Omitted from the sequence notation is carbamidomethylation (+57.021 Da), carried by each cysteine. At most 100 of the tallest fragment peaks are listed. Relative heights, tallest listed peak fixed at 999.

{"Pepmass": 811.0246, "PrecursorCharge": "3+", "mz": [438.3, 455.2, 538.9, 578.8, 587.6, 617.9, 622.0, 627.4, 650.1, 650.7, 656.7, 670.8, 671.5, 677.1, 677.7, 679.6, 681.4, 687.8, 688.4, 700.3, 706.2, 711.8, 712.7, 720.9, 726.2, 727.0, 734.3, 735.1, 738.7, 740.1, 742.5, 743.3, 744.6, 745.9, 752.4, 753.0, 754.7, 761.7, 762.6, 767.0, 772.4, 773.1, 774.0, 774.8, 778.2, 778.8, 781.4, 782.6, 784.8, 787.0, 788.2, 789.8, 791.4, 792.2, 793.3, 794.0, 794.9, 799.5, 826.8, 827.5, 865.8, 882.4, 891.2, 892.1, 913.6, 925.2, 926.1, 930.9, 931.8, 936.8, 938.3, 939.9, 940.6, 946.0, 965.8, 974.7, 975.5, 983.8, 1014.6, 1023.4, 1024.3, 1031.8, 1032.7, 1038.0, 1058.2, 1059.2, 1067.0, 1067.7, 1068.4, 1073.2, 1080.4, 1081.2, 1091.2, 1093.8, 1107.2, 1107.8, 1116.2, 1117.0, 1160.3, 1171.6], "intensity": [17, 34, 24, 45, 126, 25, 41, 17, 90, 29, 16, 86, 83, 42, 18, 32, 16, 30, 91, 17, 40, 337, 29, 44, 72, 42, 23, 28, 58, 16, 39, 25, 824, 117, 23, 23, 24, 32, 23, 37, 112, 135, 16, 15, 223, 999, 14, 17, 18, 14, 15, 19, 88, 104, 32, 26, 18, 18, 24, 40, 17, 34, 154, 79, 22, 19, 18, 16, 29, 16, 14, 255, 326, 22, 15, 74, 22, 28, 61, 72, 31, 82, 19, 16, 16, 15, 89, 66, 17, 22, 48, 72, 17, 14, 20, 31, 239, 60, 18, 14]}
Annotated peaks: {"y12++": 670.8, "y13++ +Q": 735.1, "y14++ +L": 791.4, "y17++ +PEA": 939.9, "y18++ +S(ph)": 1023.4, "y20++ +AN": 1116.2, "b6": 650.1, "b15++": 794.0, "y15-H3PO4++": 778.2, "y19-H3PO4++": 1031.8, "y20-H3PO4++": 1067.0, "y20-H3PO4+++": 711.8, "b5-H3PO4": 455.2, "b8-H3PO4": 752.4, "y20+++ or b15-H3PO4++": 744.6, "y16++ or y17-H3PO4++": 891.2, "precursor-H3PO4+++": 778.8}
Interpretation: TVANS(ph)PEALQSPHSSES(ph)AFALK [weak, 45%]; or TVANS(ph)PEALQSPHSS(ph)ESAFALK [very weak, 25%]; or TVANS(ph)PEALQSPHS(ph)SESAFALK [very weak, 15%]; or TVANS(ph)PEALQS(ph)PHSSESAFALK [very weak, 10%]

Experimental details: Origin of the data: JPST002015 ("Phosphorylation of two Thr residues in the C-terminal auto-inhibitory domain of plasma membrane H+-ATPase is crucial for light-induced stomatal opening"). The sample was prepared from Arabidopsis thaliana. Guard cell protoplasts stopped with TCA; urea lysis, reduction/alkylation, Lys-C/trypsin digestion, phosphopeptide enrichment by HAMMOC (lactic acid-modified titania); nanoLC-MS/MS on C18, LTQ-Orbitrap, DDA top-10. Digestion of the proteins employed trypsin. Instrument used: LTQ Orbitrap. MS2 resolution: low (0.5 m/z tolerance).